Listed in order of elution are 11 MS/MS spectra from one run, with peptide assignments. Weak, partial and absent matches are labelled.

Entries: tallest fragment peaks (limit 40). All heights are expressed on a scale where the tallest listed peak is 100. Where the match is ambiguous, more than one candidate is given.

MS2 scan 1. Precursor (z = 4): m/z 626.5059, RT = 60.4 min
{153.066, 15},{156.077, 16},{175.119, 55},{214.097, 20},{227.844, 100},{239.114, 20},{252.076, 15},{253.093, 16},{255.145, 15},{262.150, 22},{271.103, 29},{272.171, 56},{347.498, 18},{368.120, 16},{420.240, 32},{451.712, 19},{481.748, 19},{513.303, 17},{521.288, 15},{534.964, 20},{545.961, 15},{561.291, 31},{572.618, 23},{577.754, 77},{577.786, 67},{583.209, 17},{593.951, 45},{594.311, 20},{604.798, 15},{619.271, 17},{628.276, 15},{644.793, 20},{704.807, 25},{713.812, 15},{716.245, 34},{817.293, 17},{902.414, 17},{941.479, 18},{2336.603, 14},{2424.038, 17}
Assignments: 271.10 -> y2 +HD, 716.25 -> y6, 817.29 -> y7 +T, 420.24 -> b1 +[+304.2071]-D, 521.29 -> b2 +T, 902.41 -> b5 +HED, 451.71 -> b5++, 577.75 -> b7++ +HD, 628.28 -> b8++ +T, 253.09 -> y2-H2O, 368.12 -> y3-NH3, 583.21 -> y5-H2O, 619.27 -> b8-H2O++
Proposed peptide: [+304.2071]-DTHEDHDTSTENTDESNHD, probability 0.90

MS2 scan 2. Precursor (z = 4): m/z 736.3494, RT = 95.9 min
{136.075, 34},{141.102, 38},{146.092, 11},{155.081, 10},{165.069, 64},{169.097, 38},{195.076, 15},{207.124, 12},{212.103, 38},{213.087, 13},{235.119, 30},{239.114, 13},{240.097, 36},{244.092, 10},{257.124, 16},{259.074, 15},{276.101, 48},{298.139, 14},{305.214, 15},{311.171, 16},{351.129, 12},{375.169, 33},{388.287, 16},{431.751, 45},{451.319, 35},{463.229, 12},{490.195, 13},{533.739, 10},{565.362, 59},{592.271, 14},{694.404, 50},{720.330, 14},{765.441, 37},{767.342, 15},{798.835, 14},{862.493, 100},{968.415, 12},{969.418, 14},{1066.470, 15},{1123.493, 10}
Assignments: 451.32 -> y1 +K[+304.2071], 565.36 -> y2 +N, 694.40 -> y3 +E, 765.44 -> y4 +A, 862.49 -> y5 +P, 431.75 -> y5++, 276.10 -> b2 +M[+15.9949]Q, 375.17 -> b3 +V, 490.20 -> b4 +D, 212.10 -> b2-CH4SO, 259.07 -> b2-NH3, 311.17 -> b3-CH4SO, 141.10 -> int(PA-CO), 169.10 -> int(PA), 207.12 -> int(PH-CO), 235.12 -> int(PH), 244.09 -> int(DQ), 257.12 -> int(QQ), 298.14 -> int(PAE), 463.23 -> int(EPHV), 592.27 -> int(PHVEE), 720.33 -> int(PHVEEQ), 305.21 -> whole tag
Proposed peptide: M[+15.9949]QVDQEEPHVEEQQQQTPAENK[+304.2071], probability 0.90

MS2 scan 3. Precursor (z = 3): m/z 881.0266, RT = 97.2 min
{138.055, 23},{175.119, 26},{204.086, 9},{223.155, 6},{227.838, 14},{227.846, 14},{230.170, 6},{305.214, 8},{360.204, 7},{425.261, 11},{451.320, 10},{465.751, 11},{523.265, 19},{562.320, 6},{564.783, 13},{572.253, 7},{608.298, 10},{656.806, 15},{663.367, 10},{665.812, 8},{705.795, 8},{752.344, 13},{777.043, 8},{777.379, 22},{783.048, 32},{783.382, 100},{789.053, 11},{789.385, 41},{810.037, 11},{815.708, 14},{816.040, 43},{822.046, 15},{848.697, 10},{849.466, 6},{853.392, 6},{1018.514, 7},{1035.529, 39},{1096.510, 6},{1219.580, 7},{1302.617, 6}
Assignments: 175.12 -> y1 +R, 425.26 -> y3 +HI, 562.32 -> y4 +H, 663.37 -> y5 +T, 849.47 -> y7 +SV, 1035.53 -> y9 +GE, 360.20 -> b3++ +[+304.2071]-REE, 572.25 -> b6++ +QT[+79.9663]D, 1018.51 -> y9-NH3, 1219.58 -> y11-H3PO4, 465.75 -> b5-H3PO4++, 523.27 -> b6-H3PO4++, 305.21 -> whole tag
Proposed peptide: [+304.2071]-REEQT[+79.9663]DT[+79.9663]S[+79.9663]DGESVTHHIR, probability 0.98

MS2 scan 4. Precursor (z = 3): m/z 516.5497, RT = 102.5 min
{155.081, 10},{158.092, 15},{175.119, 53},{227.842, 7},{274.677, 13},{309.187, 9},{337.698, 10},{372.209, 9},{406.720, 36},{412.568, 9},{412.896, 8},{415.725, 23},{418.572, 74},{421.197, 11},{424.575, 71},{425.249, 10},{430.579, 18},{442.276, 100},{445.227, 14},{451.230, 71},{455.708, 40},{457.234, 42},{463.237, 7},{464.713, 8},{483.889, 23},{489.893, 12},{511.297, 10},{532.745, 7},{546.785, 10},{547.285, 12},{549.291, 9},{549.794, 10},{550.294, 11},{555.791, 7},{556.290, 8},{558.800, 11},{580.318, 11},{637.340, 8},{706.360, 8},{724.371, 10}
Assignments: 175.12 -> y1 +R, 442.28 -> y4 +PGL, 274.68 -> b2++ +[+304.2071]-SR, 158.09 -> y1-NH3, 425.25 -> y4-NH3, 511.30 -> y5-H3PO4, 309.19 -> b3-H3PO4++, 337.70 -> b4-H3PO4++, 421.20 -> b5-H3PO4++, 483.89 -> p-H3PO4+++
Proposed peptide: [+304.2071]-SRS[+79.9663]GS[+79.9663]S[+79.9663]PGLR, probability 0.85; [+304.2071]-S[+79.9663]RSGS[+79.9663]S[+79.9663]PGLR, probability 0.15
Positional isomers that this scan does not fully resolve.

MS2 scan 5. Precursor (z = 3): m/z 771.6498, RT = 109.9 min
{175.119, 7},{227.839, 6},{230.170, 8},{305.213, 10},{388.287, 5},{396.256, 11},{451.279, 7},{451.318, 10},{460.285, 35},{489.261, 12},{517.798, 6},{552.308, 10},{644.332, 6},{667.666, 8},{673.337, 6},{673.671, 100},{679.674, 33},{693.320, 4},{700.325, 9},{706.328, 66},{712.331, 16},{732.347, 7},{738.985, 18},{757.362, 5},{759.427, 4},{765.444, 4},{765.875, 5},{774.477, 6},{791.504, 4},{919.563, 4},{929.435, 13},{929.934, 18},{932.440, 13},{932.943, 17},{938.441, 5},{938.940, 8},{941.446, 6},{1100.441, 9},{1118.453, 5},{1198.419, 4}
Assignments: 451.32 -> y1 +K[+304.2071], 791.50 -> y4 +PSR, 396.26 -> y4++, 919.56 -> y5 +Q, 460.29 -> y5++, 517.80 -> y6++ +D, 774.48 -> y4-NH3, 451.28 -> y5-H2O++, 552.31 -> y7-H3PO4++, 693.32 -> y9-H3PO4++, 489.26 -> b2-H3PO4, 732.35 -> b4-H3PO4, 738.99 -> p-H3PO4+++, 305.21 -> whole tag
Proposed peptide: [+304.2071]-S[+79.9663]DQDS[+79.9663]DS[+79.9663]DQPSRK[+304.2071], probability 0.95

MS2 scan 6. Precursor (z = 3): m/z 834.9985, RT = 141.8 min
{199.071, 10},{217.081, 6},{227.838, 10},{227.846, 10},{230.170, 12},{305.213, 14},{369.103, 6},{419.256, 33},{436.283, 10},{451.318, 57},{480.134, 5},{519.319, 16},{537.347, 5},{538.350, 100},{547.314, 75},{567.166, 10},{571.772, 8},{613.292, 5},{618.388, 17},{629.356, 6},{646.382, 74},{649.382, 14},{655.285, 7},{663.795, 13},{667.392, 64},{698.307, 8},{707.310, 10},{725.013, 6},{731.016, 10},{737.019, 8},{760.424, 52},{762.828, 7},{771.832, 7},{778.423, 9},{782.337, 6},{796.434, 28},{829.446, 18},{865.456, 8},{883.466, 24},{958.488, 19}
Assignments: 451.32 -> y1 +K[+304.2071], 538.35 -> y2 +S, 667.39 -> y3 +E, 796.43 -> y4 +E, 883.47 -> y5 +S, 419.26 -> b1 +[+304.2071]-N, 547.31 -> b2 +Q, 646.38 -> b3 +V, 760.42 -> b4 +N, 649.38 -> y3-H2O, 778.42 -> y4-H2O, 865.46 -> y5-H2O, 629.36 -> b3-NH3, 829.45 -> b5-H3PO4, 958.49 -> b6-H3PO4, 519.32 -> a2, 618.39 -> a3, 199.07 -> int(SE-H2O), 217.08 -> int(SE), 305.21 -> whole tag
Proposed peptide: [+304.2071]-NQVNS[+79.9663]ES[+79.9663]DS[+79.9663]DSEESK[+304.2071], probability 0.80; [+304.2071]-NQVNS[+79.9663]ESDS[+79.9663]DS[+79.9663]EESK[+304.2071], probability 0.10; [+304.2071]-NQVNS[+79.9663]ES[+79.9663]DSDS[+79.9663]EESK[+304.2071], probability 0.05
Positional isomers that this scan does not fully resolve.

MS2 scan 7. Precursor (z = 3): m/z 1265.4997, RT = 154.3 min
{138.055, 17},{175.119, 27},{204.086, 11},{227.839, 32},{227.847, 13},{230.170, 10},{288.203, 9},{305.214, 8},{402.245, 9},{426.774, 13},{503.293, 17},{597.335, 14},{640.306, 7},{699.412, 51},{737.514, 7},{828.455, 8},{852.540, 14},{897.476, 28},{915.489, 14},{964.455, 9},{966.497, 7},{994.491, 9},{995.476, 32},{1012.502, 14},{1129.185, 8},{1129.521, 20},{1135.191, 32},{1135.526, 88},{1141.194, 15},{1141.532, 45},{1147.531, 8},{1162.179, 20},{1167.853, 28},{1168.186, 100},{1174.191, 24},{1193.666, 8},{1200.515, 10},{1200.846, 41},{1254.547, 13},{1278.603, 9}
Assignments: 175.12 -> y1 +R, 288.20 -> y2 +I, 402.25 -> y3 +N, 503.29 -> y4 +T, 699.41 -> y6 +PV, 828.46 -> y7 +E, 915.49 -> y8 +S, 737.51 -> b1 +[+304.2071]-K[+304.2071], 852.54 -> b2 +D, 426.77 -> b2++, 897.48 -> y8-H2O, 1012.50 -> y9-NH3, 1278.60 -> y11-NH3, 1193.67 -> b5-H3PO4, 597.34 -> b5-H3PO4++, 305.21 -> whole tag
Proposed peptide: [+304.2071]-K[+304.2071]DEET[+79.9663]EES[+79.9663]EY[+79.9663]DS[+79.9663]EHENSEPVTNIR, probability 0.50; [+304.2071]-K[+304.2071]DEET[+79.9663]EES[+79.9663]EYDS[+79.9663]EHENS[+79.9663]EPVTNIR, probability 0.15; [+304.2071]-K[+304.2071]DEET[+79.9663]EESEY[+79.9663]DS[+79.9663]EHENS[+79.9663]EPVTNIR, probability 0.10; [+304.2071]-K[+304.2071]DEET[+79.9663]EES[+79.9663]EY[+79.9663]DSEHENS[+79.9663]EPVTNIR, probability 0.10
Positional isomers that this scan does not fully resolve.

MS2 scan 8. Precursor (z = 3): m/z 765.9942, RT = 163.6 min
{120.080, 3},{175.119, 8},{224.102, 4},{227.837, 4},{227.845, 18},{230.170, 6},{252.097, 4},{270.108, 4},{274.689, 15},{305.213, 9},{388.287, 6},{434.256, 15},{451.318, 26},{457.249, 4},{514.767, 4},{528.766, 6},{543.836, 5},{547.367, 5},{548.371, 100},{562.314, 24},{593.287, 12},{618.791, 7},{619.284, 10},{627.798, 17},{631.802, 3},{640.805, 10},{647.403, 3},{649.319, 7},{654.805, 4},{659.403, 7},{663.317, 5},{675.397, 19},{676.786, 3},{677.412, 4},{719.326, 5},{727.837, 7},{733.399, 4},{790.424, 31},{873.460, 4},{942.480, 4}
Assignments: 451.32 -> y1 +K[+304.2071], 548.37 -> y2 +P, 274.69 -> y2++, 677.41 -> y3 +E, 434.26 -> b1 +[+304.2071]-E, 562.31 -> b2 +Q, 675.40 -> b3 +L, 790.42 -> b4 +D, 659.40 -> y3-H2O, 873.46 -> b5-H3PO4, 647.40 -> a3, 305.21 -> whole tag
Proposed peptide: [+304.2071]-EQLDT[+79.9663]S[+79.9663]NES[+79.9663]AEPK[+304.2071], probability 0.95

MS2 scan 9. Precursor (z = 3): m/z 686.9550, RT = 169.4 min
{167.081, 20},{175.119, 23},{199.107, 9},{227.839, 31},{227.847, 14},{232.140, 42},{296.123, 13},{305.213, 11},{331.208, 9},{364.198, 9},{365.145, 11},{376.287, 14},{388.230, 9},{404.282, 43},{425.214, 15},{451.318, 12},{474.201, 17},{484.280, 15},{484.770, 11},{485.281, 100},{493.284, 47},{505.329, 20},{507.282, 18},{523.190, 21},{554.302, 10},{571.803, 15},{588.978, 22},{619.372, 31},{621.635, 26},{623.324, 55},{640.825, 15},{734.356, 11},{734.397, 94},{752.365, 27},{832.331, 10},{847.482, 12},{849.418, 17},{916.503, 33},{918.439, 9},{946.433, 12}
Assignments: 175.12 -> y1 +R, 232.14 -> y2 +G, 331.21 -> y3 +V, 388.23 -> y4 +G, 485.28 -> y5 +P, 523.19 -> y9++, 404.28 -> b1 +[+304.2071]-V, 505.33 -> b2 +T, 619.37 -> b3 +N, 734.40 -> b4 +D, 847.48 -> b5 +I, 554.30 -> y6-H3PO4, 474.20 -> y9-H3PO4++, 916.50 -> b6-H3PO4, 376.29 -> a1, 305.21 -> whole tag
Proposed peptide: [+304.2071]-VTNDIS[+79.9663]PES[+79.9663]S[+79.9663]PGVGR, probability 0.99

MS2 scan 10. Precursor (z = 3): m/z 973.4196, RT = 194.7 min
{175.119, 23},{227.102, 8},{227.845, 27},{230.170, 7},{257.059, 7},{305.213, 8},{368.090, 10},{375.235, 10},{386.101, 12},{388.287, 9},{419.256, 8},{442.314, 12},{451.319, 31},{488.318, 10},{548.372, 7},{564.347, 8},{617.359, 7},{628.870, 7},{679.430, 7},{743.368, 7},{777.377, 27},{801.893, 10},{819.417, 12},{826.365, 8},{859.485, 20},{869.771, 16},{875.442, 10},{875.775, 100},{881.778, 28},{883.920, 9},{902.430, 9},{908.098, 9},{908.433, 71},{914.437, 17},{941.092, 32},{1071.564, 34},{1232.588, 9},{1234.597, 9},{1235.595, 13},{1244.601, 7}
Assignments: 175.12 -> y1 +R, 375.24 -> y3 +SL, 488.32 -> y4 +I, 617.36 -> y5 +E, 859.49 -> y7 +IE, 1071.56 -> y9 +PD, 419.26 -> b1 +[+304.2071]-N, 819.42 -> b5, 305.21 -> whole tag
Proposed peptide: [+304.2071]-NVGEDELS[+79.9663]RES[+79.9663]S[+79.9663]PDIEEISLR, probability 0.75

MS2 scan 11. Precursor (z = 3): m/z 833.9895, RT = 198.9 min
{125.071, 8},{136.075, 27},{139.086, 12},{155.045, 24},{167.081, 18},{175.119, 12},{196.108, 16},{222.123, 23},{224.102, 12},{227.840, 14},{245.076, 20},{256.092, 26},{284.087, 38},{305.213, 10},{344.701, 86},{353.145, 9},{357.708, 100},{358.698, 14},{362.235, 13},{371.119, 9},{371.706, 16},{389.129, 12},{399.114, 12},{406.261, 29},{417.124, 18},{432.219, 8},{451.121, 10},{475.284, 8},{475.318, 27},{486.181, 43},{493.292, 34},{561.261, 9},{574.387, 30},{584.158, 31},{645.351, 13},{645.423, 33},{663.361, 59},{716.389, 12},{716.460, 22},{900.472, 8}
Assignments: 175.12 -> y1 +R, 432.22 -> y3 +QE, 561.26 -> y4 +E, 362.24 -> b1 +[+304.2071]-G, 475.32 -> b2 +L, 574.39 -> b3 +V, 645.42 -> b4 +A, 716.46 -> b5 +A, 136.08 -> Imm-Y, 305.21 -> whole tag
Proposed peptide: [+304.2071]-GLVAAYS[+79.9663]GES[+79.9663]DS[+79.9663]EEEQER, probability 0.35; [+304.2071]-GLVAAY[+79.9663]SGES[+79.9663]DS[+79.9663]EEEQER, probability 0.30; [+304.2071]-GLVAAY[+79.9663]S[+79.9663]GESDS[+79.9663]EEEQER, probability 0.15; [+304.2071]-GLVAAY[+79.9663]S[+79.9663]GES[+79.9663]DSEEEQER, probability 0.10
Positional isomers that this scan does not fully resolve.

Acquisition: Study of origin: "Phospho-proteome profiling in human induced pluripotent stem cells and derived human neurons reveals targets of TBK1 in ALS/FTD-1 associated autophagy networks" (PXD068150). Source organism: Homo sapiens. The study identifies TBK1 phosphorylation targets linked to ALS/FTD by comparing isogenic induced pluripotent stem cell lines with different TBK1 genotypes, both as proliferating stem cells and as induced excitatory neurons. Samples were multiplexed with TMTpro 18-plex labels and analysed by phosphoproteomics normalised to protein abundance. Digestion: trypsin. Fragmentation: HCD.